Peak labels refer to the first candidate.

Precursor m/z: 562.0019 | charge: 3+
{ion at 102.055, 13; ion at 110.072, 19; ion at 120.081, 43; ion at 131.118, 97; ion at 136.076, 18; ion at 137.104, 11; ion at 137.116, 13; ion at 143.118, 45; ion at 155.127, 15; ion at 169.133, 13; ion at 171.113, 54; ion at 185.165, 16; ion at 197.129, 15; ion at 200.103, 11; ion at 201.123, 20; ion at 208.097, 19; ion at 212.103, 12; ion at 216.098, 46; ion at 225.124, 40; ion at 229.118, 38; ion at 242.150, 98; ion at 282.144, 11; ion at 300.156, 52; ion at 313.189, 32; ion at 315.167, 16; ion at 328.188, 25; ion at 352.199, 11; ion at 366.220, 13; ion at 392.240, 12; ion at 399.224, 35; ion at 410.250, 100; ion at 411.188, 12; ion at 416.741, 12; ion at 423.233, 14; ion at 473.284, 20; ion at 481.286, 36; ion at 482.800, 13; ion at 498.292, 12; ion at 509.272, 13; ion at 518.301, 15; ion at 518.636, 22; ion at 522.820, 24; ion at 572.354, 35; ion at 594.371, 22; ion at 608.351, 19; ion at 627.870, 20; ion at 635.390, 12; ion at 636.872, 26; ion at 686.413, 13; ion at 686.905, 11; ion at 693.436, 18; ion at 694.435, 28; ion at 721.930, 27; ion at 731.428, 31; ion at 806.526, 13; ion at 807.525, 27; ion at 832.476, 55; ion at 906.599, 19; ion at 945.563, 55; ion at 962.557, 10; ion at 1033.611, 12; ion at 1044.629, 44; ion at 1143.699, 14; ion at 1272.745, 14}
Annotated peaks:
y1 155.127
y4 410.250
y5 481.286
y6 594.371
y7 731.428
y7^2 366.220
y8 832.476
y8^2 416.741
y9 945.563
y9^2 473.284
y10 1044.629
y10^2 522.820
y11 1143.699
y11^2 572.354
y12 1272.745
y12^2 636.872
y14^2 721.930
b2 242.150
b3 313.189
b13^2 686.413
y1-18 137.116
y4-18 392.240
y12-18^2 627.870
b2-17 225.124
internal AV-28 143.118
internal AV 171.113
internal QA 200.103
internal VE-28 201.123
internal VE 229.118
internal AVE-18 282.144
internal AVE 300.156
internal VEV 328.188
internal ITH 352.199
internal AVEV 399.224
internal THLA 423.233
imm. E 102.055
imm. H 110.072
Proposed peptide: LQAVEVVITHLAPGTK(+8.01)
Confidence: secure, 99%
Molecular formula: C70[13C]6H130N18[15N]2O22
Calculated monoisotopic mass: 1682.9811 Da
Matched intensity: 66%
Bonds covered: 13 of 15
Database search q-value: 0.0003
Protein match: Calcium-regulated heat-stable protein 1 (CARHSP1, Q9Y2V2)
Position in protein: 121-136
Taxon: Homo sapiens
Order taken from the database: L1-Q2, G14-T15

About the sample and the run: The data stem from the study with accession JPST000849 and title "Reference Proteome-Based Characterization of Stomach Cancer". In terms of species, the sample is from Homo sapiens. Experimental condition: strain: SNU-1; material: cells; health: stomach cancer; fraction: fraction 7. The peptides result from digestion with trypsin. How were the spectra acquired? On Q Exactive, using HCD.